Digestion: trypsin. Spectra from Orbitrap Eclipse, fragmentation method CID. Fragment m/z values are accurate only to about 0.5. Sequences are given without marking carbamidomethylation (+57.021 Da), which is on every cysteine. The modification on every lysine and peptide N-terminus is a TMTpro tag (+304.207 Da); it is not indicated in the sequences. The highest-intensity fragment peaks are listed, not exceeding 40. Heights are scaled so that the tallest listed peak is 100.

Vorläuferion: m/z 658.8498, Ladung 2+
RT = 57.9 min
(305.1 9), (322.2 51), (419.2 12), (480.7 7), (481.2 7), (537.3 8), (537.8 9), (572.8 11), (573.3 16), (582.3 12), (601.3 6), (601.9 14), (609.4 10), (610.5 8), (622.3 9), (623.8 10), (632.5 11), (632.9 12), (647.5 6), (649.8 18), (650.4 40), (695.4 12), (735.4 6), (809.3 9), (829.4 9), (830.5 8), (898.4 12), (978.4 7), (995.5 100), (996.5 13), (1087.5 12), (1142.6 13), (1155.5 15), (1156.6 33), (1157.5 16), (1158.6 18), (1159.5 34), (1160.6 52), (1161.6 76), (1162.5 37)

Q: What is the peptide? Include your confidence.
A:
#1 NYINGEFR, probability 0.99

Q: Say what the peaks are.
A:
- b6, 995.5
- y2, 322.2
- precursor-H2O^2+, 649.8
- b7, 1142.6
- b6 isotope, 996.5
- b3, 695.4
- y7, 898.4
- b2, 582.3
- b1, 419.2
- y5, 622.3
- y2-NH3, 305.1
- b4, 809.3
- b6-NH3, 978.4
- y6, 735.4

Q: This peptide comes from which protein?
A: 4-aminobutyraldehyde dehydrogenase (KY5_5811, A0A291QGJ3), residues 10 to 17.

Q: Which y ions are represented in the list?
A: y2, y5, y6 and y7.

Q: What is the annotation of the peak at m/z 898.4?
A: At m/z 898.4 the ion is y7, which denotes the last 7 residues (YINGEFR), charge 1+.